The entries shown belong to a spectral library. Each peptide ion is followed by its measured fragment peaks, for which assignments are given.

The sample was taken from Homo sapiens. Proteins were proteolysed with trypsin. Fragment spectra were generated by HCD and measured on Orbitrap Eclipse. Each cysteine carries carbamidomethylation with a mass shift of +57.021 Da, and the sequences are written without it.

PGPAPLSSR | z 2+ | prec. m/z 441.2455
```text
110.0705 48
120.0800 58
127.0858 8 a2
129.1015 10
136.0748 19
141.1016 9
155.0806 27 b2
162.0908 9
169.0961 14
175.1182 23 y1
196.1435 17
197.1276 34
207.1120 34
225.1233 6
226.1182 7 int(GPA)
235.1064 12
252.1333 10 b3
262.1498 8 y2
267.1076 12
274.1178 23
278.1811 9
280.1630 30 y5++
292.1291 9
295.1764 8 a4
323.1716 11 b4
335.1461 8
349.1832 7 y3
363.2017 11
364.2065 17 y7++
385.7229 6
390.2097 10
418.1961 11
418.6958 11
434.5528 52
434.8866 25
435.2207 9
436.1975 7
461.2461 17
475.2394 31
487.2979 10
488.2992 13
490.2618 76
505.2810 8
514.2094 7
514.2931 10
530.7536 21
539.2593 12
539.7605 53
559.3196 100 y5
564.3090 9
564.8140 14
578.3069 15
578.8123 23
596.3021 13
600.3325 11
614.3276 13
630.3532 20 y6
646.3509 49
650.3589 12
651.3635 17
651.8199 6
727.4079 35 y7
733.3835 39
784.4312 72 y8
```
ID confidence: very high, 99%